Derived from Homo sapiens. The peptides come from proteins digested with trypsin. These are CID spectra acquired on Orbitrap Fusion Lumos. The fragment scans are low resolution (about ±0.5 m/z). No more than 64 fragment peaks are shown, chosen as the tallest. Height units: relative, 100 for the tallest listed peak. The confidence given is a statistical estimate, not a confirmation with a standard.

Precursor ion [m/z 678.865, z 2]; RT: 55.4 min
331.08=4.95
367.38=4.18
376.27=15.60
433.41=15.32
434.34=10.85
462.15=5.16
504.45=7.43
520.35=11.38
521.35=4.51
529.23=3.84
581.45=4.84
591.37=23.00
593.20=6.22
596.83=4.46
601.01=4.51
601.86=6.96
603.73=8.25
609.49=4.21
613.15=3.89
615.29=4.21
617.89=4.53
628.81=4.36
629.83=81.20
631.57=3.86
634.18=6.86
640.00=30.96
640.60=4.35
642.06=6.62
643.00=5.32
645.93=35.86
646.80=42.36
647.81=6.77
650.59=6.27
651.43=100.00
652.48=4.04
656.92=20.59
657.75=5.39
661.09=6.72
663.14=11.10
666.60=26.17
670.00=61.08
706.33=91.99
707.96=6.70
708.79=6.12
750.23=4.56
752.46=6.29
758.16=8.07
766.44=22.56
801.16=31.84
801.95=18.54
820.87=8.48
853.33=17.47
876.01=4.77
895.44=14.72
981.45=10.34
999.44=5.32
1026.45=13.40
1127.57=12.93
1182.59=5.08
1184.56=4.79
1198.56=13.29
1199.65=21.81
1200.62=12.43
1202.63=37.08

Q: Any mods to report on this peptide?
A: Yes. Present: a TMT 6/10/11-plex tag on the N-terminus and a TMT 6/10/11-plex tag on K7.

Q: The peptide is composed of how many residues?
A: 7 amino acid residues.

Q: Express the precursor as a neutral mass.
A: In daltons, 1355.715, from (m/z − 1.00728) × 2.

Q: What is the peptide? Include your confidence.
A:
1. [+229.1629]-TMEDFQK[+229.1629] (near certain)

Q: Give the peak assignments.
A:
651.43 → y3
706.33 → b4
670.00 → p-H2O²⁺
591.37 → b3
766.44 → y4
853.33 → b5
376.27 → y1
895.44 → y5
1026.45 → y6
981.45 → b6
504.45 → y2
462.15 → b2
331.08 → b1
652.48 → y3 13C

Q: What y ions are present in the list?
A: y1, y2, y3, y4, y5 and y6.

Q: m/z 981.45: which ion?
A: The ion at m/z 981.45 is b6, corresponding to the first 6 residues (TMEDFQ), charge 1+.

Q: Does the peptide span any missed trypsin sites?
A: Missed sites: 0.